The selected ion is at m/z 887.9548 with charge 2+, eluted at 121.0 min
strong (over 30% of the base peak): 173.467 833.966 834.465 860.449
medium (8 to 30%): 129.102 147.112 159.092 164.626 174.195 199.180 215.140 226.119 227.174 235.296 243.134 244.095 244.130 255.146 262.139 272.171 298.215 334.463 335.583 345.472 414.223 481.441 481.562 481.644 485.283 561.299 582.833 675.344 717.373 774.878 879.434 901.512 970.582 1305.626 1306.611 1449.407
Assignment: ILDKC[Carboxymethyl]NEIINWLDK (prob. 0.99)
Modifications: carboxymethylation on C5
Molecular formula: C79H127N19O25S
Cleavages seen: 7 of 13
Protein match: Heat shock cognate 71 kDa protein (HSPA8, P11142)
Position in protein: 570-583
Taxon: Homo sapiens
Observed mass: 1773.895 Da
Peak annotations: 129.10 y1-H2O; 147.11 y1; 159.09 Imm-W; 199.18 a2; 227.17 b2; 244.13 y2-H2O; 262.14 y2; 561.30 y4; 675.34 y5; 774.88 y12++; 879.43 precursor-NH3++; 901.51 y7; 1305.63 y10

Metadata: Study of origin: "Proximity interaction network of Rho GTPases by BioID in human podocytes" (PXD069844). The biological material was derived from Homo sapiens. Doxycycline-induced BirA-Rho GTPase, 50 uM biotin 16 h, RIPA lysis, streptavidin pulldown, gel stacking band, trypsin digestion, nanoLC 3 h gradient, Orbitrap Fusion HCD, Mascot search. Experimental condition: material: immortalized podocytes, streptavidin pulldown. Protease used: trypsin. Data acquired on Orbitrap Fusion.